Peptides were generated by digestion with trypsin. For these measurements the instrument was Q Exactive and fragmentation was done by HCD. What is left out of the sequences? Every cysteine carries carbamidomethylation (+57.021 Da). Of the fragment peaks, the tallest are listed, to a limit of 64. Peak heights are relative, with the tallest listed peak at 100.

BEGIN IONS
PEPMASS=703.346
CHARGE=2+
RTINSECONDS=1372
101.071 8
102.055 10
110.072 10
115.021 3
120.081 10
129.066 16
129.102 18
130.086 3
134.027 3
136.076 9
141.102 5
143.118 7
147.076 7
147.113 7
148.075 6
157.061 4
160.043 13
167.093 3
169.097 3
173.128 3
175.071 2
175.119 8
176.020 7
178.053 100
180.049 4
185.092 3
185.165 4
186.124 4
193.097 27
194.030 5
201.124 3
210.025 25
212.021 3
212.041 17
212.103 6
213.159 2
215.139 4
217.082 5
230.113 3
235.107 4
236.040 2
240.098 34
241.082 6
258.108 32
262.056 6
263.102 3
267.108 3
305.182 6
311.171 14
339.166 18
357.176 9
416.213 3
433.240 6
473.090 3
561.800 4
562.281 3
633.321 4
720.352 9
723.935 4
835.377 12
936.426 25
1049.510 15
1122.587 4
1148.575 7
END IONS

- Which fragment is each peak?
  147.113 y1 | 305.182 y3 | 433.240 y4 | 562.281 y5 | 633.321 y6 | 720.352 y7 | 835.377 y8 | 936.426 y9 | 1049.510 y10 | 1148.575 y11 | 258.108 b2 | 357.176 b3 | 129.102 y1-H2O | 130.086 y1-NH3 | 201.124 y2-NH3 | 416.213 y4-NH3 | 240.098 b2-H2O | 241.082 b2-NH3 | 339.166 b3-H2O | 102.055 a1 | 230.113 a2 | 101.071 immonium Q

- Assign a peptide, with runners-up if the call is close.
  EQVLTDSAEQSAK [very high]

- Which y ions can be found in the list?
  y1, y3, y4, y5, y6, y7, y8, y9, y10 and y11.

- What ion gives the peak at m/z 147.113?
  The ion y1 accounts for m/z 147.113: the last residue (K), charge 1+.